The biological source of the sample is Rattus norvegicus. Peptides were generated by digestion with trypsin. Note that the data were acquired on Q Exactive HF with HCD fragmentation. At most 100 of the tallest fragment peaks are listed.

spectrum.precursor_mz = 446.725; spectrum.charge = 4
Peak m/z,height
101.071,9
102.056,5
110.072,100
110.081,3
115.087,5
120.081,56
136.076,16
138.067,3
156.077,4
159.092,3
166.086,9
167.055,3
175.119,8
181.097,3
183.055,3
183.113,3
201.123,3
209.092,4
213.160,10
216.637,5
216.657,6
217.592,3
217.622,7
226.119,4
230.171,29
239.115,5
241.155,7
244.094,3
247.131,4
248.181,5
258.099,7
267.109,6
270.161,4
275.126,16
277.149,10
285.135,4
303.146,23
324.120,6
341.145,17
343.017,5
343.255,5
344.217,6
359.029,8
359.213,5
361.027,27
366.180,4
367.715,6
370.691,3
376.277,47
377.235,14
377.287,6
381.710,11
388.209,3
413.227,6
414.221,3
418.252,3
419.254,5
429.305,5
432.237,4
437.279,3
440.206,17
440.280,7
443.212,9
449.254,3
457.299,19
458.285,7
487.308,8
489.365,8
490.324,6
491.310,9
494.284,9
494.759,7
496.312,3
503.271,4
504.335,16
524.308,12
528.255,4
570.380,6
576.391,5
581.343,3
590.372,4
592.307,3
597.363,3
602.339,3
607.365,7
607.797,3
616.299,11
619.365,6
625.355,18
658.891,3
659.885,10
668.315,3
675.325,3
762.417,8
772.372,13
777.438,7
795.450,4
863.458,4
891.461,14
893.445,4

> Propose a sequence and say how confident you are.
(tmt)-FFTHEPQDIHHF (0.99)

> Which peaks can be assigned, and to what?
[(101.071, "immonium Q"), (102.056, "immonium E"), (110.072, "immonium H"), (120.081, "immonium F"), (166.086, "y1"), (230.171, "cleaved tag"), (277.149, "y4^2"), (285.135, "y2-H2O"), (303.146, "y2"), (341.145, "int. PQD"), (366.180, "int. DIH"), (377.235, "b1"), (381.710, "b4^2"), (388.209, "int. IHH"), (440.206, "y3"), (494.759, "b6^2"), (496.312, "a2"), (524.308, "b2"), (597.363, "a3"), (607.797, "b8-NH3^2"), (616.299, "b8^2"), (625.355, "b3"), (668.315, "y5"), (762.417, "b4"), (863.458, "a5"), (891.461, "b5")]